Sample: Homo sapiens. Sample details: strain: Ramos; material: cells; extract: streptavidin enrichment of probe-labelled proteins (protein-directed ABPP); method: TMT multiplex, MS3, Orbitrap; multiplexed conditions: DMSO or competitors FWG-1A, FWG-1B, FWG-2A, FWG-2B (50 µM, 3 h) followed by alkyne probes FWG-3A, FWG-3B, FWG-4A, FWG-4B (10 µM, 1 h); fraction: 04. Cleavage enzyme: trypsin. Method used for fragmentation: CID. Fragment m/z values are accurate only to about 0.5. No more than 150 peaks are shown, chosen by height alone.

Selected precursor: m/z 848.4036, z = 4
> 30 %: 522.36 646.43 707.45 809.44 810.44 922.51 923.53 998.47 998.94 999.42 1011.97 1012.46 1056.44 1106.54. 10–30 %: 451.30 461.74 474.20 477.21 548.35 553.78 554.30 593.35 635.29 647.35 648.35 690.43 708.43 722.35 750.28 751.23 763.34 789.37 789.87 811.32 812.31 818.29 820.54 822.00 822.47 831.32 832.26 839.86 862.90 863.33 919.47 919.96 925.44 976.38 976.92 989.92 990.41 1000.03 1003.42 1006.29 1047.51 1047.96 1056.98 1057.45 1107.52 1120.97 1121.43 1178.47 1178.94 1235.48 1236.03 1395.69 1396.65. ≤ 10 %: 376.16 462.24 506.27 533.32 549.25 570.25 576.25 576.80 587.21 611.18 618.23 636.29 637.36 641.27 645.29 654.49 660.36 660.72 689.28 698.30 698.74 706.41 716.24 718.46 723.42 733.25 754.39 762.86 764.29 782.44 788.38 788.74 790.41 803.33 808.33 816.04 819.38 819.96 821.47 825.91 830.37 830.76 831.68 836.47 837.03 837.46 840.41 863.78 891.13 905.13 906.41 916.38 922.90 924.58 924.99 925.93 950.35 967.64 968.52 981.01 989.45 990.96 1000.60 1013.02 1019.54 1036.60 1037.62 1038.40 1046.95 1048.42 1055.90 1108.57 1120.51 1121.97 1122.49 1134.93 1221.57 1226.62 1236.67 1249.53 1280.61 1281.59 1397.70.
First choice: [TMTpro]-DLIYINDEDPSSSIESSDPSLSSSATSNR
P(correct): 0.99
Chemical formula: C134[13C]7H225N35[15N]2O59; Precursor error: -1.9 ppm; Backbone bonds with an ion: 16 of 28; Protein: ETS-related transcription factor Elf-1 (ELF1, P32519); Protein positions: 295-323; Neutral mass: 3389.585 Da; Order not shown by the fragments: D1-L2, Y4-N6, D9-S11, S13-I14, E15-S17, P19-S20, L21-S22, S27-R29
What each peak is:
376.16 → y3
461.74 → y9²⁺ or b5²⁺
477.21 → y4
533.32 → b2
548.35 → y5
549.25 → y5 M+1
553.78 → y11²⁺
635.29 → y6
636.29 → y6 M+1
646.43 → b3
647.35 → b3 M+1
722.35 → y7
723.42 → y7 M+1
763.34 → y15²⁺
809.44 → b4 or y8
862.90 → y17²⁺
906.41 → y18²⁺
922.51 → y9
998.47 → y20²⁺ or b15²⁺
1019.54 → b6-NH3
1036.60 → b6
1056.44 → y21²⁺
1106.54 → y11
1107.52 → y11 M+1
1120.97 → y22²⁺
1178.47 → y23²⁺
1221.57 → y12
1280.61 → b8
1281.59 → b8 M+1
1395.69 → y14 or b9